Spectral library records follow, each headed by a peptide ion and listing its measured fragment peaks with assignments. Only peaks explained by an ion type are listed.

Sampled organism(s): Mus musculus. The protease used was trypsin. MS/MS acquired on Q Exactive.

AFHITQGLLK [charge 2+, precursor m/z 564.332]
[120.081, 98] <imm. F>
[129.102, 96] <y1-H2O>
[130.084, 57] <y1-NH3>
[147.113, 86] <y1>
[191.117, 25] <a2>
[260.197, 47] <y2>
[284.197, 8] <int. GLL>
[287.134, 16] <int. TQG>
[338.158, 49] <b3-H2O>
[356.171, 95] <b3>
[400.219, 19] <int. ITQG>
[430.302, 18] <y4>
[455.278, 78] <y8^2+>
[469.253, 17] <b4>
[659.408, 100] <y6>
[755.385, 32] <b7>
[772.493, 81] <y7>
[868.469, 16] <b8>
[909.556, 28] <y8>
Match confidence: secure

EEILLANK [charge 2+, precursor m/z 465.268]
[129.101, 100] <y1-H2O>
[147.112, 67] <y1>
[231.096, 41] <a2>
[241.081, 33] <b2-H2O>
[259.091, 19] <b2>
[261.154, 65] <y2>
[332.192, 83] <y3>
[354.165, 35] <b3-H2O>
[445.276, 100] <y4>
[558.361, 79] <y5>
[671.443, 15] <y6>
Match confidence: secure

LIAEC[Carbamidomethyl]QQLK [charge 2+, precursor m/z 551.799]
[129.102, 46] <y1-H2O>
[130.084, 11] <y1-NH3>
[133.043, 4] <imm. C(cam)>
[147.113, 29] <y1>
[199.180, 100] <a2>
[227.175, 26] <b2>
[260.198, 9] <y2>
[361.117, 5] <int. AEC[Carbamidomethyl]>
[388.256, 4] <y3>
[409.245, 5] <b4-H2O>
[417.156, 12] <int. C[Carbamidomethyl]QQ>
[676.346, 34] <y5>
[876.423, 99] <y7>
Match confidence: secure

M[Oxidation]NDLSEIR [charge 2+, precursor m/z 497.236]
[173.128, 22] <int. LS-CO>
[175.119, 26] <y1>
[201.122, 3] <int. LS>
[229.119, 3] <int. DL>
[234.090, 5] <a2>
[262.085, 10] <b2>
[271.174, 4] <y2-NH3>
[377.111, 9] <b3>
[504.276, 32] <y4>
[617.361, 60] <y5>
[732.386, 100] <y6>
Match confidence: probable

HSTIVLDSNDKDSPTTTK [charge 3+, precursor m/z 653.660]
[129.102, 100] <y1-H2O>
[130.086, 41] <y1-NH3>
[147.113, 63] <y1>
[187.144, 10] <int. TI-CO>
[207.086, 19] <b2-H2O>
[215.138, 15] <int. TI>
[225.098, 71] <b2>
[230.148, 11] <y2-H2O>
[248.160, 12] <y2>
[284.161, 14] <int. STI-H2O>
[302.169, 11] <int. STI>
[349.207, 11] <y3>
[439.229, 36] <b4>
[510.301, 15] <a5>
[520.288, 14] <b5-H2O>
[538.292, 18] <b5>
[547.308, 22] <y5>
[597.285, 47] <y11^2+>
[634.345, 40] <y6>
[647.654, 22] <prec-H2O^3+>
[711.342, 20] <y13^2+>
[749.365, 52] <y7>
[766.406, 18] <b7>
Match confidence: secure